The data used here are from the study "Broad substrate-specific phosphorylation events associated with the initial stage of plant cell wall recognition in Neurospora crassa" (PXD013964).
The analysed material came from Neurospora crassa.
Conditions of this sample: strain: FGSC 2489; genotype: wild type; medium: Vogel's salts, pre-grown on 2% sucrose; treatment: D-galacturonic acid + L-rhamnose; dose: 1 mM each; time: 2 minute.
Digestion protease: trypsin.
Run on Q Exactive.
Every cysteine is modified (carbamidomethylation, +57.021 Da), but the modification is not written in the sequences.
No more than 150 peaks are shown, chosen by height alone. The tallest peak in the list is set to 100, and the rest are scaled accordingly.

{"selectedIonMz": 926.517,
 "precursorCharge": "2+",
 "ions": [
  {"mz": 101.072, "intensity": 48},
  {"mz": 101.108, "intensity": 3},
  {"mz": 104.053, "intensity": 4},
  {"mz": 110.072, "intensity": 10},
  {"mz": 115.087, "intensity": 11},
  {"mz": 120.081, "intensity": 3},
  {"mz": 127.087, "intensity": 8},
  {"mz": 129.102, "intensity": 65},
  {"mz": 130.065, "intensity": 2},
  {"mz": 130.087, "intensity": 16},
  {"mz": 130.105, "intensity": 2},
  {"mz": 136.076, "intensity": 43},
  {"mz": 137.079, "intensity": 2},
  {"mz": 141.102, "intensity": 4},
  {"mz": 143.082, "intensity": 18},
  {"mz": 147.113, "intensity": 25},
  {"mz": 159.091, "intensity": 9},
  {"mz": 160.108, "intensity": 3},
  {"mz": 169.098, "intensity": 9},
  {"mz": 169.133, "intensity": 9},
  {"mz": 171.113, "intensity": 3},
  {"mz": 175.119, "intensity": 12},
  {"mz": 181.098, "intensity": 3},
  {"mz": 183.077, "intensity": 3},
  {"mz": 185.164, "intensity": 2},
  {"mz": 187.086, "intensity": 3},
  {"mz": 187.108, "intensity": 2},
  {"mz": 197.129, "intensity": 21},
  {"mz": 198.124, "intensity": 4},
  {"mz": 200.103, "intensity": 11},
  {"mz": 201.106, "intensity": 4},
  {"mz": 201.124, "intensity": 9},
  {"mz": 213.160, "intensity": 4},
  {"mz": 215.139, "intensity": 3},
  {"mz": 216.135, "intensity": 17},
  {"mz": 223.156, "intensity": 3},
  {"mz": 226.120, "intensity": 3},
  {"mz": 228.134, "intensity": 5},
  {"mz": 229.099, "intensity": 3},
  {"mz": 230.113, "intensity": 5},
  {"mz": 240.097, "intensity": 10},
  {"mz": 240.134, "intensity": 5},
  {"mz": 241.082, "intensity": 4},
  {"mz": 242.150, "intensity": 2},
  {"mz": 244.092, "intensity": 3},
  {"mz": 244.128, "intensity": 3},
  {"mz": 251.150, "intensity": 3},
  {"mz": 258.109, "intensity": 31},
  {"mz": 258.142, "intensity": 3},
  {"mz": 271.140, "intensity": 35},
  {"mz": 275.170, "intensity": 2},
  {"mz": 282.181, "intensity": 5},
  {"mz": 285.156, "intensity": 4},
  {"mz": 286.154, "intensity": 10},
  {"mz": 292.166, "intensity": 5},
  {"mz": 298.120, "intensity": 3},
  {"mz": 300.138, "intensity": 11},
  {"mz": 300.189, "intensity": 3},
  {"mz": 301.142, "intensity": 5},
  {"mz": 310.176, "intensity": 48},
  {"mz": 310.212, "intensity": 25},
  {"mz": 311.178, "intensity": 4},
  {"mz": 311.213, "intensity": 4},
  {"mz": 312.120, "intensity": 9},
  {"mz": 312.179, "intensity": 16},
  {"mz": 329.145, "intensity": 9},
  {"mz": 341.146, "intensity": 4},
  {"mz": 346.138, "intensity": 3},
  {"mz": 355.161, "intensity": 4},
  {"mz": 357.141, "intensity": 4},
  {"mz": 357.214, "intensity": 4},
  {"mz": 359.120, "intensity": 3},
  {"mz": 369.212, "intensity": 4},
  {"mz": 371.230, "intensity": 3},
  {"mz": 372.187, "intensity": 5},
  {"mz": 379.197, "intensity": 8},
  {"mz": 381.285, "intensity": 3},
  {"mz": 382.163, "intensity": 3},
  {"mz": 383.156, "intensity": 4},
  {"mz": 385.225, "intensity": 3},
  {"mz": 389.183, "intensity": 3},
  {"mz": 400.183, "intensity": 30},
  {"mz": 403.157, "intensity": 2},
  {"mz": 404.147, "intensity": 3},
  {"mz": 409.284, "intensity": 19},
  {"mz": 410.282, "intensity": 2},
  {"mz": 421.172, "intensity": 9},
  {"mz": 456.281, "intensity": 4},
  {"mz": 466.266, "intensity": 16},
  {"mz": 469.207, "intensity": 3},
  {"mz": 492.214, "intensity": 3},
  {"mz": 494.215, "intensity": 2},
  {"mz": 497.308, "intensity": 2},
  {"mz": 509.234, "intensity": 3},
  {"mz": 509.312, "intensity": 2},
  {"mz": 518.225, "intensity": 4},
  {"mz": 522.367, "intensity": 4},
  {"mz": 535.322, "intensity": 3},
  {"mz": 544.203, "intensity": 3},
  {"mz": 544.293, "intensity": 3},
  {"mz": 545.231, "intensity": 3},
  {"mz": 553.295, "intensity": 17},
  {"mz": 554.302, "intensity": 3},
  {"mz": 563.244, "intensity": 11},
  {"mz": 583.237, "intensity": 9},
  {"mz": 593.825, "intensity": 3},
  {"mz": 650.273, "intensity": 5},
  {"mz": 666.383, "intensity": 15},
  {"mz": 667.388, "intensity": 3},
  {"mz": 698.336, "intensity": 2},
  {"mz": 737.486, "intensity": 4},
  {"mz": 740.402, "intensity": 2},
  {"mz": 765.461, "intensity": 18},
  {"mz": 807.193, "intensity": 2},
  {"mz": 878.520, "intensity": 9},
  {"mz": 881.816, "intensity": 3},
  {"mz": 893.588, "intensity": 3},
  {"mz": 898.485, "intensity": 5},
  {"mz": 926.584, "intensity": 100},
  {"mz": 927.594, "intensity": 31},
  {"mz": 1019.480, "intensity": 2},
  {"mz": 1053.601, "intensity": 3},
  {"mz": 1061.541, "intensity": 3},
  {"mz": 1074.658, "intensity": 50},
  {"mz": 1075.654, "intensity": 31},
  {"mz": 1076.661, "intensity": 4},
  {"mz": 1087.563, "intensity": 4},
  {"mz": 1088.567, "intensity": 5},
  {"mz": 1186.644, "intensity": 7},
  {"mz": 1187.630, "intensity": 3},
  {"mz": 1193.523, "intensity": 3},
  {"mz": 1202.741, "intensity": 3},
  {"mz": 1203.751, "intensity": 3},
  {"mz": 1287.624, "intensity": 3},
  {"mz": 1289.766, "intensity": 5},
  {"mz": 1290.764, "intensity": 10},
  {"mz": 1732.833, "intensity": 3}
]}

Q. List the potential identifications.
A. AAQEYSKPVIVLSGVYK
Confidence in the match: almost certain
Next best: none

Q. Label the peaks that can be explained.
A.
101.072 → Q immonium
101.108 → K immonium
115.087 → a2
129.102 → y1-H2O
130.087 → y1-NH3
130.105 → y1-H2O 13C
136.076 → Y immonium
137.079 → Y immonium 13C
143.082 → b2
147.113 → y1
169.133 → int. PV-CO
185.164 → int. VI-CO
197.129 → int. PV
198.124 → int. SK-H2O
200.103 → int. AQ
201.106 → int. AQ 13C
201.124 → int. LS
213.160 → int. VI
216.135 → int. SK
226.120 → int. SGV-H2O
230.113 → int. QE-CO
240.097 → int. QE-H2O
244.128 → int. SGV
258.109 → int. QE
271.140 → b3
282.181 → int. VLS-H2O
292.166 → y2-H2O
300.189 → int. VLS
310.176 → y2
310.212 → int. PVI
311.178 → y2 13C
311.213 → int. PVI 13C
329.145 → int. AQE
357.214 → int. VLSG
372.187 → a4
379.197 → int. YSK
383.156 → b4-NH3
400.183 → b4
409.284 → int. PVIV
421.172 → int. QEY
466.266 → y4
522.367 → int. PVIVL
544.293 → b10++
545.231 → b5-H2O
553.295 → y5
554.302 → y5 13C
563.244 → b5
593.825 → b11++
650.273 → b6
666.383 → y6
667.388 → y6 13C
765.461 → y7
878.520 → y8
1074.658 → y10
1075.654 → y10 13C
1076.661 → y10 13C2
1087.563 → b10
1088.567 → b10 13C
1186.644 → b11
1202.741 → y11
1203.751 → y11 13C
1289.766 → y12

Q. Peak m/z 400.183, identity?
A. The m/z 400.183 peak is b4, meaning the first 4 residues (AAQE), charge 1+.

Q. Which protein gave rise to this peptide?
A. Translation initiation factor eIF2B subunit beta (NCU08952, Q1K6L3), residues 313 to 329.